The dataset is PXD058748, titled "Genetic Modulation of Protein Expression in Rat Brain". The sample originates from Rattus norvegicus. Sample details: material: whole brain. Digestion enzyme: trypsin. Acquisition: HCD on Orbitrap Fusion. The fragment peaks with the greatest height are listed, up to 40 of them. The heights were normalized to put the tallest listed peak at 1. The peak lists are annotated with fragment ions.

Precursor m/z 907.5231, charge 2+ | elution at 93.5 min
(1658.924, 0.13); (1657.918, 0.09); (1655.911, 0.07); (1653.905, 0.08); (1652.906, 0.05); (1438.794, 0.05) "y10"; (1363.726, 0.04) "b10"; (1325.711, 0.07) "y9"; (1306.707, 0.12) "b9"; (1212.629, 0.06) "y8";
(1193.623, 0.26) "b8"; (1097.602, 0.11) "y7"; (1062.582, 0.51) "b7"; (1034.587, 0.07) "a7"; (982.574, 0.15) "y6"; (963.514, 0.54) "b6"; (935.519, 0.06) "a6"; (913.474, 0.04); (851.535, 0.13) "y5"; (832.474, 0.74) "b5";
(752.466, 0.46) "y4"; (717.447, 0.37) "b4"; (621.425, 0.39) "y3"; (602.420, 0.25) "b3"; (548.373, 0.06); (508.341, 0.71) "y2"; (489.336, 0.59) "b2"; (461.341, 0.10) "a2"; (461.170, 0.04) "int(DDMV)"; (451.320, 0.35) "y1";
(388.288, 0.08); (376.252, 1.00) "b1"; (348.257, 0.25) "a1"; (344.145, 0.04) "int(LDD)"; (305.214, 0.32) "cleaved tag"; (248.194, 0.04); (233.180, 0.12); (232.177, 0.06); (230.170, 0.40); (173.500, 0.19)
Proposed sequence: (+304.21)-AILDDMVMLGK(+304.21)
Probability: 99%
Monoisotopic mass: 1813.0339 Da | Precursor error: -1.2 ppm | Explained intensity: 85% | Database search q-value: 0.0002 | Protein: Long-chain-fatty-acid--CoA ligase 6 (Acsl6, P33124) | Location: 633-643 | Species: Rattus norvegicus